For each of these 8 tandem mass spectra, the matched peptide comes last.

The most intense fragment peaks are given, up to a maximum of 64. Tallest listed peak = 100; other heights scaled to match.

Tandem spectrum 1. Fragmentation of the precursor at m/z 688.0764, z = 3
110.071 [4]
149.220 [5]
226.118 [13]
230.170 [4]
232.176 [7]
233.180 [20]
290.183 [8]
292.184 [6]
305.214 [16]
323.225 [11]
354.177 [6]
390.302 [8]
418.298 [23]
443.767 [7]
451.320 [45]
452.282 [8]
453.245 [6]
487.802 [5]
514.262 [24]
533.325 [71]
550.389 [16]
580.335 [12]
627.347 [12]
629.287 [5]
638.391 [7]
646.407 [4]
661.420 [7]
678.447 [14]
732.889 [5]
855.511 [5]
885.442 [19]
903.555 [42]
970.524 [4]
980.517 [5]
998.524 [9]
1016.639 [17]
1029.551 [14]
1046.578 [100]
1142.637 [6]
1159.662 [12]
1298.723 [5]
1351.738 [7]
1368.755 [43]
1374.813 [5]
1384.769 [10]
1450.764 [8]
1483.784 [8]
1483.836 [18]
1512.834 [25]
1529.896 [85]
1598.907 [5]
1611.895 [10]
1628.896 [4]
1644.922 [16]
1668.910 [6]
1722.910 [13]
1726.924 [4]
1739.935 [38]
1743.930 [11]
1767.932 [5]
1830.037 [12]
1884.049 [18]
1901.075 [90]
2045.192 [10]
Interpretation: (tmtpro)-LN(deam)LREDIPQQVK(tmtpro), probability 99%
Elemental formula: C79[13C]14H158N20[15N]4O27
Calculated monoisotopic mass: 2061.2079 Da
Residues the ladder does not order: R4-D6, P8-Q9
Assigned peaks:
110.071 [4] "?"
149.220 [5] "?"
226.118 [13] "internal PQ"
230.170 [4] "?"
232.176 [7] "?"
233.180 [20] "?"
290.183 [8] "?"
292.184 [6] "?"
305.214 [16] "cleaved tag"
323.225 [11] "?"
354.177 [6] "internal PQQ"
390.302 [8] "a1"
418.298 [23] "b1"
443.767 [7] "y5-NH3^2+"
451.320 [45] "y1"
452.282 [8] "y5^2+"
453.245 [6] "internal PQQV"
487.802 [5] "?"
514.262 [24] "internal N(deam)LRE"
533.325 [71] "b2"
550.389 [16] "y2"
580.335 [12] "b7^2+"
627.347 [12] "?"
629.287 [5] "?"
638.391 [7] "?"
646.407 [4] "b3"
661.420 [7] "y3-NH3"
678.447 [14] "y3"
732.889 [5] "?"
855.511 [5] "?"
885.442 [19] "?"
903.555 [42] "y5"
970.524 [4] "?"
980.517 [5] "?"
998.524 [9] "?"
1016.639 [17] "y6"
1029.551 [14] "b6-NH3"
1046.578 [100] "b6"
1142.637 [6] "b7-NH3"
1159.662 [12] "b7"
1298.723 [5] "?"
1351.738 [7] "?"
1368.755 [43] "?"
1374.813 [5] "?"
1384.769 [10] "b9"
1450.764 [8] "?"
1483.784 [8] "?"
1483.836 [18] "?"
1512.834 [25] "b10"
1529.896 [85] "y10"
1598.907 [5] "?"
1611.895 [10] "b11"
1628.896 [4] "?"
1644.922 [16] "y11"
1668.910 [6] "?"
1722.910 [13] "?"
1726.924 [4] "?"
1739.935 [38] "?"
1743.930 [11] "?"
1767.932 [5] "?"
1830.037 [12] "?"
1884.049 [18] "?"
1901.075 [90] "?"
2045.192 [10] "?"

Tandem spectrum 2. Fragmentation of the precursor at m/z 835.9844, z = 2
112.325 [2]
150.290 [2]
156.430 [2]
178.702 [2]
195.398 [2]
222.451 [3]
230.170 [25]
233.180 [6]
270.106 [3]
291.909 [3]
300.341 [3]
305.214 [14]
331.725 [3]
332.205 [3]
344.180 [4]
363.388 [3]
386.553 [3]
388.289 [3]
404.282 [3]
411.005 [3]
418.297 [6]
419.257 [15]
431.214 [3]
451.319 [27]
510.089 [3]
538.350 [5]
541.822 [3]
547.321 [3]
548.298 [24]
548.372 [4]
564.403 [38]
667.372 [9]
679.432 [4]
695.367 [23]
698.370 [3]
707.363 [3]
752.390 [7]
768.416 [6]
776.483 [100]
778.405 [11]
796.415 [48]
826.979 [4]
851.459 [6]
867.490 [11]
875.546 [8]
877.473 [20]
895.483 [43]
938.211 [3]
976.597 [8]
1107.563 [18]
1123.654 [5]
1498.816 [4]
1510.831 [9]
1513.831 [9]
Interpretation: (tmtpro)-NEFTVPDLK(tmtpro), probability 99%
Elemental formula: C64[13C]14H125N13[15N]4O22
Calculated monoisotopic mass: 1669.9536 Da
Protein's organism: Mus musculus
Cleavage: one end was not made by the enzyme
Residues the ladder does not order: none
Assigned peaks:
112.325 [2] "?"
150.290 [2] "?"
156.430 [2] "?"
178.702 [2] "?"
195.398 [2] "?"
222.451 [3] "?"
230.170 [25] "?"
233.180 [6] "?"
270.106 [3] "?"
291.909 [3] "?"
300.341 [3] "?"
305.214 [14] "cleaved tag"
331.725 [3] "?"
332.205 [3] "?"
344.180 [4] "?"
363.388 [3] "?"
386.553 [3] "?"
388.289 [3] "?"
404.282 [3] "?"
411.005 [3] "?"
418.297 [6] "?"
419.257 [15] "b1"
431.214 [3] "?"
451.319 [27] "y1"
510.089 [3] "?"
538.350 [5] "?"
541.822 [3] "?"
547.321 [3] "?"
548.298 [24] "b2"
548.372 [4] "?"
564.403 [38] "y2"
667.372 [9] "a3"
679.432 [4] "y3"
695.367 [23] "b3"
698.370 [3] "?"
707.363 [3] "?"
752.390 [7] "?"
768.416 [6] "a4"
776.483 [100] "y4"
778.405 [11] "b4-H2O"
796.415 [48] "b4"
826.979 [4] "parent-H2O^2+"
851.459 [6] "?"
867.490 [11] "a5"
875.546 [8] "y5"
877.473 [20] "b5-H2O"
895.483 [43] "b5"
938.211 [3] "?"
976.597 [8] "y6"
1107.563 [18] "b7"
1123.654 [5] "?"
1498.816 [4] "?"
1510.831 [9] "?"
1513.831 [9] "?"

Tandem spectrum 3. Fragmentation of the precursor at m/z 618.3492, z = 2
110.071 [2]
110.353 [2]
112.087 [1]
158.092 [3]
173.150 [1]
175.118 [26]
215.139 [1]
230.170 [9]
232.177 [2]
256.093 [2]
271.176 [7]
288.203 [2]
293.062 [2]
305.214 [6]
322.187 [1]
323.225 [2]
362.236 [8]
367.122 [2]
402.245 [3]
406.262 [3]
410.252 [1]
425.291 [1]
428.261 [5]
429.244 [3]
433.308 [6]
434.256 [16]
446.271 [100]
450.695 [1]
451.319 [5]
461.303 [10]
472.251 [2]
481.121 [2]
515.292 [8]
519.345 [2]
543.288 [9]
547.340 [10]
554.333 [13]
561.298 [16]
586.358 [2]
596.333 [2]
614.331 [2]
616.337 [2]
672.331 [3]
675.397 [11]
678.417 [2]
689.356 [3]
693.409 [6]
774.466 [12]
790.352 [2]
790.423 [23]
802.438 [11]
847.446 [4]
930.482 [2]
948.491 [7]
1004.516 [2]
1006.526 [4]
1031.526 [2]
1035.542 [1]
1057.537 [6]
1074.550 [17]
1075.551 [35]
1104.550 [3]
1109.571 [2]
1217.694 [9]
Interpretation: (tmtpro)-EIQN(deam)GTLR, probability 99%
Elemental formula: C46[13C]7H91N13[15N]2O18
Calculated monoisotopic mass: 1234.6842 Da
Protein's organism: Mus musculus
Residues the ladder does not order: none
Assigned peaks:
110.071 [2] "?"
110.353 [2] "?"
112.087 [1] "imm. R-NH3"
158.092 [3] "y1-NH3"
173.150 [1] "?"
175.118 [26] "y1"
215.139 [1] "internal TL"
230.170 [9] "?"
232.177 [2] "?"
256.093 [2] "?"
271.176 [7] "y2-NH3"
288.203 [2] "y2"
293.062 [2] "?"
305.214 [6] "cleaved tag"
322.187 [1] "?"
323.225 [2] "?"
362.236 [8] "?"
367.122 [2] "?"
402.245 [3] "?"
406.262 [3] "a1"
410.252 [1] "?"
425.291 [1] "?"
428.261 [5] "y4-H2O"
429.244 [3] "y4-NH3"
433.308 [6] "?"
434.256 [16] "b1"
446.271 [100] "y4"
450.695 [1] "?"
451.319 [5] "?"
461.303 [10] "?"
472.251 [2] "?"
481.121 [2] "?"
515.292 [8] "?"
519.345 [2] "a2"
543.288 [9] "y5-H2O"
547.340 [10] "b2"
554.333 [13] "?"
561.298 [16] "y5"
586.358 [2] "?"
596.333 [2] "?"
614.331 [2] "?"
616.337 [2] "?"
672.331 [3] "y6-NH3"
675.397 [11] "b3"
678.417 [2] "?"
689.356 [3] "y6"
693.409 [6] "?"
774.466 [12] "?"
790.352 [2] "?"
790.423 [23] "b4"
802.438 [11] "y7"
847.446 [4] "b5"
930.482 [2] "b6-H2O"
948.491 [7] "b6"
1004.516 [2] "?"
1006.526 [4] "?"
1031.526 [2] "?"
1035.542 [1] "?"
1057.537 [6] "?"
1074.550 [17] "?"
1075.551 [35] "?"
1104.550 [3] "?"
1109.571 [2] "?"
1217.694 [9] "?"

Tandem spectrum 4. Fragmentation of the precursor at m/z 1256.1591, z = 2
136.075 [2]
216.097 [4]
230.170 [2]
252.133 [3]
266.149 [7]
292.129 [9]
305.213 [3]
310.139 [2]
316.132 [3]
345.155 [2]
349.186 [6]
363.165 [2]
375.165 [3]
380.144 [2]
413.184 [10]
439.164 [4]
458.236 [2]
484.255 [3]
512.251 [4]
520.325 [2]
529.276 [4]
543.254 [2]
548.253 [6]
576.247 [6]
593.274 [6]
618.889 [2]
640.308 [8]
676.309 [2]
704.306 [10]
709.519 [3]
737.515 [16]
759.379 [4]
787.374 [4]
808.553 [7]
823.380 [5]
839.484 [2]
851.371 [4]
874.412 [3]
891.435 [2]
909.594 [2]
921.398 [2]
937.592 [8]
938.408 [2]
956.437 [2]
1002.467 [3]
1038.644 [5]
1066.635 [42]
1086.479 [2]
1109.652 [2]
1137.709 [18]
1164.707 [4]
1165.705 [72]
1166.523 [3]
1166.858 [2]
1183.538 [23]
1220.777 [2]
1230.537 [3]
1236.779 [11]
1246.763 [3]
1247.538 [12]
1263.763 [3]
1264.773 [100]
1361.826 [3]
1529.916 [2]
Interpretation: (tmtpro)-K(tmtpro)AEEVVPPAM(ox)YQFSQY, probability 98%
Elemental formula: C103[13C]14H177N21[15N]4O33S
Calculated monoisotopic mass: 2510.3012 Da
Protein's organism: Mus musculus
Cleavage: one end was not made by the enzyme
Residues the ladder does not order: P8-A9, M10-S14, Q15-Y16
Assigned peaks:
136.075 [2] "imm. Y"
216.097 [4] "internal SQ"
230.170 [2] "?"
252.133 [3] "?"
266.149 [7] "internal PPA"
292.129 [9] "y2-H2O"
305.213 [3] "cleaved tag"
310.139 [2] "y2"
316.132 [3] "internal PAM(ox)"
345.155 [2] "internal QFS-H2O"
349.186 [6] "?"
363.165 [2] "internal QFS"
375.165 [3] "?"
380.144 [2] "y3-NH3"
413.184 [10] "internal PPAM(ox)"
439.164 [4] "internal M(ox)YQ"
458.236 [2] "?"
484.255 [3] "?"
512.251 [4] "?"
520.325 [2] "?"
529.276 [4] "?"
543.254 [2] "?"
548.253 [6] "?"
576.247 [6] "internal PPAM(ox)Y"
593.274 [6] "?"
618.889 [2] "?"
640.308 [8] "?"
676.309 [2] "?"
704.306 [10] "internal PPAM(ox)YQ"
709.519 [3] "a1"
737.515 [16] "b1"
759.379 [4] "?"
787.374 [4] "?"
808.553 [7] "b2"
823.380 [5] "?"
839.484 [2] "?"
851.371 [4] "?"
874.412 [3] "?"
891.435 [2] "?"
909.594 [2] "a3"
921.398 [2] "?"
937.592 [8] "b3"
938.408 [2] "?"
956.437 [2] "?"
1002.467 [3] "?"
1038.644 [5] "a4"
1066.635 [42] "b4"
1086.479 [2] "?"
1109.652 [2] "?"
1137.709 [18] "a5"
1164.707 [4] "?"
1165.705 [72] "b5"
1166.523 [3] "?"
1166.858 [2] "?"
1183.538 [23] "y10-CH4SO"
1220.777 [2] "?"
1230.537 [3] "?"
1236.779 [11] "a6"
1246.763 [3] "b6-H2O"
1247.538 [12] "y10"
1263.763 [3] "?"
1264.773 [100] "b6"
1361.826 [3] "b7"
1529.916 [2] "b9"

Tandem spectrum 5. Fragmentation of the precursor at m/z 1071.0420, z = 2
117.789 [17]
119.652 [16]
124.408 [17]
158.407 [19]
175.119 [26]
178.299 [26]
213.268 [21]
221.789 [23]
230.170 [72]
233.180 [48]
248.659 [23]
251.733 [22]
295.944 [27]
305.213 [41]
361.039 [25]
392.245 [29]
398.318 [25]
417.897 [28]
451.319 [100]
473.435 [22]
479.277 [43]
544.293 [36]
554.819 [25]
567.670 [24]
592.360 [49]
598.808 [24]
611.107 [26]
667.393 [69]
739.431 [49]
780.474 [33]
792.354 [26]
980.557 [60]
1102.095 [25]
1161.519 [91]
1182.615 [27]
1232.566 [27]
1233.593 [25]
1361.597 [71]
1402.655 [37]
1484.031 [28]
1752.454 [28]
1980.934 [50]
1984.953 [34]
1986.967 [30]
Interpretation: [+304.2071]-SSLFC[+45.9877]ASDAEISEK[+304.2071], probability 90%
Protein's organism: Mus musculus
Assigned peaks:
117.789 [17] "?"
119.652 [16] "?"
124.408 [17] "?"
158.407 [19] "?"
175.119 [26] "?"
178.299 [26] "?"
213.268 [21] "?"
221.789 [23] "?"
230.170 [72] "?"
233.180 [48] "?"
248.659 [23] "?"
251.733 [22] "?"
295.944 [27] "?"
305.213 [41] "cleaved tag"
361.039 [25] "?"
392.245 [29] "b1"
398.318 [25] "?"
417.897 [28] "?"
451.319 [100] "y1"
473.435 [22] "?"
479.277 [43] "b2"
544.293 [36] "?"
554.819 [25] "?"
567.670 [24] "?"
592.360 [49] "b3"
598.808 [24] "?"
611.107 [26] "?"
667.393 [69] "y3"
739.431 [49] "b4"
780.474 [33] "y4"
792.354 [26] "?"
980.557 [60] "y6"
1102.095 [25] "?"
1161.519 [91] "b8"
1182.615 [27] "y8"
1232.566 [27] "b9"
1233.593 [25] "?"
1361.597 [71] "b10"
1402.655 [37] "y10"
1484.031 [28] "?"
1752.454 [28] "?"
1980.934 [50] "?"
1984.953 [34] "?"
1986.967 [30] "?"

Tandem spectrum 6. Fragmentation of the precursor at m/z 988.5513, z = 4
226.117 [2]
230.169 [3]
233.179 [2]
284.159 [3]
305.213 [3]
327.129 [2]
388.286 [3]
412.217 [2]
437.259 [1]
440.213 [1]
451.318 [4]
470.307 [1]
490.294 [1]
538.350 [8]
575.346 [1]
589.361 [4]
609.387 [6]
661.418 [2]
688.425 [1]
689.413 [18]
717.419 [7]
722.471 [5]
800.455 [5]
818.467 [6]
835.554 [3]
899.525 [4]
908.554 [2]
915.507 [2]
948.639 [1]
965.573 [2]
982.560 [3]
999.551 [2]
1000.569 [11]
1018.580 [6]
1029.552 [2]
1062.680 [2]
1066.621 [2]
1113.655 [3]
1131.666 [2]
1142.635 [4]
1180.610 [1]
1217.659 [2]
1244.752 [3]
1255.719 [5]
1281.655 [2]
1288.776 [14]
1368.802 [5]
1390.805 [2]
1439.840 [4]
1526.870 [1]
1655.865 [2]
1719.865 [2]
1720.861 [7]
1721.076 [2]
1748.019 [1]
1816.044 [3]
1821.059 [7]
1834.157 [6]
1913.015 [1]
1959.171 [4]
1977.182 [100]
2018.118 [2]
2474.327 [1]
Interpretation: (tmtpro)-QVEGVPDLVHVMRTLASENIPSLPPGGELASK(tmtpro) with an M+2 precursor, probability 90%
Elemental formula: C162[13C]14H292N42[15N]4O53S
Calculated monoisotopic mass: 3948.1640 Da
Protein's organism: Mus musculus
Residues the ladder does not order: Q1-D7, V9-E28
Assigned peaks:
226.117 [2] "?"
230.169 [3] "?"
233.179 [2] "?"
284.159 [3] "?"
305.213 [3] "cleaved tag"
327.129 [2] "?"
388.286 [3] "?"
412.217 [2] "?"
437.259 [1] "?"
440.213 [1] "?"
451.318 [4] "y1"
470.307 [1] "?"
490.294 [1] "?"
538.350 [8] "y2"
575.346 [1] "?"
589.361 [4] "?"
609.387 [6] "y3"
661.418 [2] "?"
688.425 [1] "?"
689.413 [18] "?"
717.419 [7] "?"
722.471 [5] "y4"
800.455 [5] "?"
818.467 [6] "?"
835.554 [3] "?"
899.525 [4] "?"
908.554 [2] "?"
915.507 [2] "?"
948.639 [1] "?"
965.573 [2] "?"
982.560 [3] "?"
999.551 [2] "?"
1000.569 [11] "?"
1018.580 [6] "?"
1029.552 [2] "b7"
1062.680 [2] "?"
1066.621 [2] "?"
1113.655 [3] "?"
1131.666 [2] "?"
1142.635 [4] "b8"
1180.610 [1] "?"
1217.659 [2] "?"
1244.752 [3] "?"
1255.719 [5] "y10-NH3"
1281.655 [2] "?"
1288.776 [14] "?"
1368.802 [5] "?"
1390.805 [2] "?"
1439.840 [4] "?"
1526.870 [1] "?"
1655.865 [2] "?"
1719.865 [2] "?"
1720.861 [7] "?"
1721.076 [2] "?"
1748.019 [1] "?"
1816.044 [3] "?"
1821.059 [7] "?"
1834.157 [6] "?"
1913.015 [1] "?"
1959.171 [4] "?"
1977.182 [100] "?"
2018.118 [2] "?"
2474.327 [1] "?"

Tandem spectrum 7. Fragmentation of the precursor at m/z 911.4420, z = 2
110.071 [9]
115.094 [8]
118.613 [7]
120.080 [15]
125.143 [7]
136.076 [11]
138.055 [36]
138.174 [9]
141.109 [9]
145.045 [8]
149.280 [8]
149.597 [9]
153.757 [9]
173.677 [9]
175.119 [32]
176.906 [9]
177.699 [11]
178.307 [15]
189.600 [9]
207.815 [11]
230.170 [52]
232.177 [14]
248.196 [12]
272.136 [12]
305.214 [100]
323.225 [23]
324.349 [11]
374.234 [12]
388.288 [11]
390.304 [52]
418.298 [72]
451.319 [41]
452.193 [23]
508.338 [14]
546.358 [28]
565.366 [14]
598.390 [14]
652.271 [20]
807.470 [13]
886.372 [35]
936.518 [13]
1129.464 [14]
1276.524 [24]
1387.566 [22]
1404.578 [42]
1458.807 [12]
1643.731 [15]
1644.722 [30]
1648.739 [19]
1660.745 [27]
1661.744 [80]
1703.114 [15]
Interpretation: (tmtpro)-IQFNESFAEM(diox)NR, probability 90%
Elemental formula: C72[13C]7H121N19[15N]2O26S
Calculated monoisotopic mass: 1820.8688 Da
Protein's organism: Mus musculus
Residues the ladder does not order: S6-F7, A8-E9, M10-N11
Assigned peaks:
110.071 [9] "?"
115.094 [8] "?"
118.613 [7] "?"
120.080 [15] "imm. F"
125.143 [7] "?"
136.076 [11] "?"
138.055 [36] "?"
138.174 [9] "?"
141.109 [9] "?"
145.045 [8] "?"
149.280 [8] "?"
149.597 [9] "?"
153.757 [9] "?"
173.677 [9] "?"
175.119 [32] "y1"
176.906 [9] "?"
177.699 [11] "?"
178.307 [15] "?"
189.600 [9] "?"
207.815 [11] "?"
230.170 [52] "?"
232.177 [14] "?"
248.196 [12] "?"
272.136 [12] "y2-NH3"
305.214 [100] "cleaved tag"
323.225 [23] "?"
324.349 [11] "?"
374.234 [12] "?"
388.288 [11] "?"
390.304 [52] "a1"
418.298 [72] "b1"
451.319 [41] "?"
452.193 [23] "y3"
508.338 [14] "?"
546.358 [28] "b2"
565.366 [14] "?"
598.390 [14] "?"
652.271 [20] "y5"
807.470 [13] "b4"
886.372 [35] "y7"
936.518 [13] "b5"
1129.464 [14] "y9"
1276.524 [24] "y10"
1387.566 [22] "y11-NH3"
1404.578 [42] "y11"
1458.807 [12] "?"
1643.731 [15] "?"
1644.722 [30] "?"
1648.739 [19] "?"
1660.745 [27] "?"
1661.744 [80] "?"
1703.114 [15] "?"

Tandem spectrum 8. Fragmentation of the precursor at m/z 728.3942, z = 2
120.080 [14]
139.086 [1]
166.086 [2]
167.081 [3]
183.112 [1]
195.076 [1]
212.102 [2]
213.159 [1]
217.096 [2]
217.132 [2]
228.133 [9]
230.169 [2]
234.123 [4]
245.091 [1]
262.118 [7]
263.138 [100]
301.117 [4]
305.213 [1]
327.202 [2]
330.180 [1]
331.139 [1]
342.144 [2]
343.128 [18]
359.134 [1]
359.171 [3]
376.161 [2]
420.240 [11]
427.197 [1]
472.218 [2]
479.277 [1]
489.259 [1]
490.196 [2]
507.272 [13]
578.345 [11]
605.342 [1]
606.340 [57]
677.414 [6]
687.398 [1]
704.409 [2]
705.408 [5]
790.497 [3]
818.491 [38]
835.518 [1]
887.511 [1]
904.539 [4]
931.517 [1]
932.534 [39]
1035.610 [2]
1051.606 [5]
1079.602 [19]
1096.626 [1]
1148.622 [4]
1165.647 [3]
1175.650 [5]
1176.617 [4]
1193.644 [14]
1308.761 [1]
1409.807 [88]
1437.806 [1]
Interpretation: (tmtpro)-DSVVLNFNPF, probability 99%
Elemental formula: C62[13C]7H103N13[15N]2O19
Calculated monoisotopic mass: 1454.7730 Da
Protein's organism: Mus musculus
Cleavage: one end was not made by the enzyme
Residues the ladder does not order: none
Assigned peaks:
120.080 [14] "imm. F"
139.086 [1] "?"
166.086 [2] "y1"
167.081 [3] "?"
183.112 [1] "?"
195.076 [1] "?"
212.102 [2] "internal NP"
213.159 [1] "internal VL"
217.096 [2] "?"
217.132 [2] "?"
228.133 [9] "internal LN"
230.169 [2] "?"
234.123 [4] "internal NF-CO"
245.091 [1] "?"
262.118 [7] "internal NF"
263.138 [100] "y2"
301.117 [4] "?"
305.213 [1] "cleaved tag"
327.202 [2] "internal VLN"
330.180 [1] "?"
331.139 [1] "?"
342.144 [2] "?"
343.128 [18] "?"
359.134 [1] "?"
359.171 [3] "y3-H2O"
376.161 [2] "internal NFN"
420.240 [11] "b1"
427.197 [1] "?"
472.218 [2] "?"
479.277 [1] "a2"
489.259 [1] "b2-H2O"
490.196 [2] "?"
507.272 [13] "b2"
578.345 [11] "a3"
605.342 [1] "?"
606.340 [57] "b3"
677.414 [6] "a4"
687.398 [1] "b4-H2O"
704.409 [2] "?"
705.408 [5] "b4"
790.497 [3] "a5"
818.491 [38] "b5"
835.518 [1] "?"
887.511 [1] "?"
904.539 [4] "a6"
931.517 [1] "?"
932.534 [39] "b6"
1035.610 [2] "?"
1051.606 [5] "a7"
1079.602 [19] "b7"
1096.626 [1] "?"
1148.622 [4] "?"
1165.647 [3] "a8"
1175.650 [5] "?"
1176.617 [4] "b8-NH3"
1193.644 [14] "b8"
1308.761 [1] "?"
1409.807 [88] "?"
1437.806 [1] "?"

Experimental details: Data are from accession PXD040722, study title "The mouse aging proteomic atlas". Source organism: Mus musculus. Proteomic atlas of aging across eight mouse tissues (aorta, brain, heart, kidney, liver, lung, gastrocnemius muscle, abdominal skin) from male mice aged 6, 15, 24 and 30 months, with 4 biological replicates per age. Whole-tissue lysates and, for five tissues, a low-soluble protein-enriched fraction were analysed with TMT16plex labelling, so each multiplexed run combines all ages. Tissue pulverised in liquid nitrogen; whole-tissue lysate in Laemmli buffer or low-soluble fraction after SDS/water washes; S-Trap trypsin digestion, TMT16plex labelling, high-pH RP fractionation; nano-LC C18 on Orbitrap Fusion Lumos, positive DDA. Digest: trypsin. The peptides were measured on Orbitrap Fusion Lumos.